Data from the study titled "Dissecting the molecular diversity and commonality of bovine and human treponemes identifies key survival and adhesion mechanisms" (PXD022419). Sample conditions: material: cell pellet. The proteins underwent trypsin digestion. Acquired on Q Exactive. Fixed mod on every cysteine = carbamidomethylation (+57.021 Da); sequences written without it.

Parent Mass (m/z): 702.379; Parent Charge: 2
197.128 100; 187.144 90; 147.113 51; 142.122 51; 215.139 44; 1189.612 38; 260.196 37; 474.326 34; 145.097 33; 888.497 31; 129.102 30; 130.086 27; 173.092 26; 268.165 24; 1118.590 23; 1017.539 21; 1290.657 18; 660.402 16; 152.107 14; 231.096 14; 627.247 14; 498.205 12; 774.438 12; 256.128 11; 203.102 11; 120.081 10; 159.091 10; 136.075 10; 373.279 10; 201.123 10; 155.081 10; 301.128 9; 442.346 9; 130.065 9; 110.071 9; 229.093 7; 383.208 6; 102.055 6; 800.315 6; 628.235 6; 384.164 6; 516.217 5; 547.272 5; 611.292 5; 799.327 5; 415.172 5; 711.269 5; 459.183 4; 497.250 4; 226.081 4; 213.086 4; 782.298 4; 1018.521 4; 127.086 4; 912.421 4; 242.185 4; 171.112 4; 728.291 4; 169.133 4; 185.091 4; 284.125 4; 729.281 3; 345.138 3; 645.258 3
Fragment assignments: 147.113 -> y1; 260.196 -> y2; 373.279 -> y3; 474.326 -> y4; 660.402 -> y5; 774.438 -> y6; 888.497 -> y7; 1017.539 -> y8; 1118.590 -> y9; 1189.612 -> y10; 1290.657 -> y11; 215.139 -> b2; 129.102 -> y1-18; 130.086 -> y1-17; 242.185 -> y2-18; 197.128 -> b2-18; 268.165 -> b3-18; 912.421 -> b8-18; 187.144 -> a2; 145.097 -> internal TA-28; 155.081 -> internal TA-18; 173.092 -> internal TA; 203.102 -> internal TE-28; 213.086 -> internal TE-18; 229.093 -> internal NN; 231.096 -> internal TE; 301.128 -> internal NW; 345.138 -> internal TEN; 415.172 -> internal NNW; 459.183 -> internal TENN; 516.217 -> internal NNWT; 102.055 -> Imm-E; 159.091 -> Imm-W
ID: ITATENNWTIIK
Confidence: near certain, 99%
Mods: none | Formula: C63H102N16O20 | Bond coverage: 11 of 11 | Source protein: Uncharacterized protein (HMPREF9195_00560, A0AA87NNN3) | Order taken from the database: none